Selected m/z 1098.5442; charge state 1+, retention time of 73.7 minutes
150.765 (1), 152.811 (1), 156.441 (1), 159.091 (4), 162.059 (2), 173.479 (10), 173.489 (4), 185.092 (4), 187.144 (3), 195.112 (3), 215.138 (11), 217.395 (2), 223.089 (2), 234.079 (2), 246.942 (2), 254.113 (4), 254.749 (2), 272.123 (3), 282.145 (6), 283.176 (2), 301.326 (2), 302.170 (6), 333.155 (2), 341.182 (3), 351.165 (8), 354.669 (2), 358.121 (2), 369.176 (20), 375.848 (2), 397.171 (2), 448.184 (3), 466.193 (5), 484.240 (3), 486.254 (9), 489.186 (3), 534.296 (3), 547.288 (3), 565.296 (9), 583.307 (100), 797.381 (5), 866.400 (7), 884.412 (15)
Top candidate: ITWDPPSSPV
Reliability: 0.99
Not ruled out: none found
Mods: none
Formula: C51H75N11O16
Monoisotopic mass: 1097.5393 Da
Precursor error: -2.2 ppm
Share of listed intensity explained: 75%
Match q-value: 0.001
From protein: Collagen alpha-1(XIV) chain (COL14A1, Q05707)
Protein's organism: Homo sapiens
Precursor neutral mass: 1097.537 Da
Order not shown by the fragments: I1-T2, W3-D4, P6-S7, P9-V10
Fragment ions: y3 at 302.17, y5 at 486.25, y6 at 583.31, b2 at 215.14, b7 at 797.38, b8 at 884.41, y6-18 at 565.30, b8-18 at 866.40, a2 at 187.14, int PS at 185.09, int PP at 195.11, int PSS-18 at 254.11, int PSS at 272.12, int PPS at 282.15, int PPSS at 369.18, int DPPS at 397.17, immonium W at 159.09

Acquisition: Organism(s): Homo sapiens. Proteolytic digestion was not part of the sample preparation. Data were collected on Orbitrap Fusion.